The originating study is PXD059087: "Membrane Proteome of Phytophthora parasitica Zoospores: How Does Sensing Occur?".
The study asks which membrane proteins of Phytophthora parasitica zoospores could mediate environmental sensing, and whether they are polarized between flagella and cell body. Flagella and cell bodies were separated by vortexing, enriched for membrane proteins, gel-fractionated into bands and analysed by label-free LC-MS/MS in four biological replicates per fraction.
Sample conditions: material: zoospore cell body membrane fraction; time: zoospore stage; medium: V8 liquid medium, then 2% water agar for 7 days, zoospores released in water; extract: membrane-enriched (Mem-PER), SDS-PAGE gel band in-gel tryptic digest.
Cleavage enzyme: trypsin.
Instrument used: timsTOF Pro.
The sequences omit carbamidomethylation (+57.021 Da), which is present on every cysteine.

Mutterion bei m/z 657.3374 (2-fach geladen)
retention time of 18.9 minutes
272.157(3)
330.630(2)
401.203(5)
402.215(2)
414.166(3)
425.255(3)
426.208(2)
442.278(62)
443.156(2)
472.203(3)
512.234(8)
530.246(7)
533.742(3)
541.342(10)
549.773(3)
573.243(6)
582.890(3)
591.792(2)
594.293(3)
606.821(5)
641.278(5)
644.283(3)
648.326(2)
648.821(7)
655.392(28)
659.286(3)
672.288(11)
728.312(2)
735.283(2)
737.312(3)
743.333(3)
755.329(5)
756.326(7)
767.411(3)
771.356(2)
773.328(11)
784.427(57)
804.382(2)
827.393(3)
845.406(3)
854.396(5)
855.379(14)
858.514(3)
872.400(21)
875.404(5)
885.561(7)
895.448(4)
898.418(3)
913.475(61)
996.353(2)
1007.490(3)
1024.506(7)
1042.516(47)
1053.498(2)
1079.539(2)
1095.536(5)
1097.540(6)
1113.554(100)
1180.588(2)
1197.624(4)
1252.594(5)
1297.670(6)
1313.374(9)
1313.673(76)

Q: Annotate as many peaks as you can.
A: {"y4": 442.278, "y5 +V": 541.342, "y6 +N": 655.392, "y7 +E": 784.427, "y8 +E": 913.475, "y9 +E": 1042.516, "y10 +A": 1113.554, "y11(2+) +V": 606.821, "b3 +TVA": 272.157, "b4 +E": 401.203, "b5 +E": 530.246, "b6 +E": 659.286, "b7 +N": 773.328, "b8 +V": 872.400, "y4-17": 425.255, "y7-17": 767.411, "y8-18": 895.448, "y9-18": 1024.506, "y10-18": 1095.536, "b5-18": 512.234, "b6-18": 641.278, "b7-18": 755.329, "b8-18": 854.396, "b8-17": 855.379, "precursor-18(2+)": 648.326, "precursor-17(2+)": 648.821, "precursor": 1313.673, "int. EENV": 472.203}

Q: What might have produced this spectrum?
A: TVAEEENVPGLR (high, 99%)

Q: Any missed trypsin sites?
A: Zero missed sites.

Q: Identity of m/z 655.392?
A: m/z 655.392 corresponds to y6, i.e. the last 6 residues (NVPGLR), charge 1+.